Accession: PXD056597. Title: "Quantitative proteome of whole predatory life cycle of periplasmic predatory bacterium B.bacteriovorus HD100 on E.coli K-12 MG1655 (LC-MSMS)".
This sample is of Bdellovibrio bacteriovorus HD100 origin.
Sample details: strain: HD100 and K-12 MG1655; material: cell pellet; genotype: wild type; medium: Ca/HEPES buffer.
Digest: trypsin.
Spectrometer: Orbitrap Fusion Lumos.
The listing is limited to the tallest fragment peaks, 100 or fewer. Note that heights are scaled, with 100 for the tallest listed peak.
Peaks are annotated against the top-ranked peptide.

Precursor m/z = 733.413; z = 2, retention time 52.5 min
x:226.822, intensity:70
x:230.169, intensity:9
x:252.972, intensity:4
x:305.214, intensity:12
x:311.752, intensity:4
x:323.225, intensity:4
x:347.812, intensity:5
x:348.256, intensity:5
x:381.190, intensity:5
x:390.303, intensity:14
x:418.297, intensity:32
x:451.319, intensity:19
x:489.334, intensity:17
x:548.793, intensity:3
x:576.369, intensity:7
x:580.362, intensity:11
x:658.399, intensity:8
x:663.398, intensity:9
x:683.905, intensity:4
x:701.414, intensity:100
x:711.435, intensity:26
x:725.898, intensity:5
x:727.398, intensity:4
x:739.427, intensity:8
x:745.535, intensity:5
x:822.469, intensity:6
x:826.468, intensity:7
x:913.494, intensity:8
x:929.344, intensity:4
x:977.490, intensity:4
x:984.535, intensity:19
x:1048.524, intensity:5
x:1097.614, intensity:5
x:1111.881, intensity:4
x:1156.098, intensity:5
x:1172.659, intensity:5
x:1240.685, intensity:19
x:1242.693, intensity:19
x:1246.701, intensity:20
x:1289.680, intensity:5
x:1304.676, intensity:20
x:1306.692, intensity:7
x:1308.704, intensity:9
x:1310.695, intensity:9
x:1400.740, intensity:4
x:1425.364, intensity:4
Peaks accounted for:
| m/z | ion |
|---|---|
| 305.214 | intact tag |
| 390.303 | a1 |
| 418.297 | b1 |
| 451.319 | y1 |
| 489.334 | b2 |
| 576.369 | b3 |
| 580.362 | y2 |
| 663.398 | y3-CH4SO |
| 701.414 | prec-CH4SO^2 |
| 711.435 | a4 |
| 727.398 | y3 |
| 739.427 | b4 |
| 822.469 | b5-CH4SO |
| 913.494 | y5-CH4SO |
| 977.490 | y5 |
| 984.535 | y6-CH4SO |
| 1048.524 | y6 |
Candidate peptides:
  [+304.2071]-LASYM[+15.9949]EK[+304.2071], confident
Modified residues: a TMTpro tag on the N-terminus, oxidation on M5 and a TMTpro tag on K7
Formula: C53[13C]14H110N10[15N]4O19S
Intensity explained: 52%
Bonds covered: 6 of 6
From protein: PilC bacterial type II secretion system protein (pilC, Q6MMW2)
Residues: 153-159
Taxon: Bdellovibrio bacteriovorus
Precursor neutral mass: 1464.811 Da
Order not shown by the fragments: none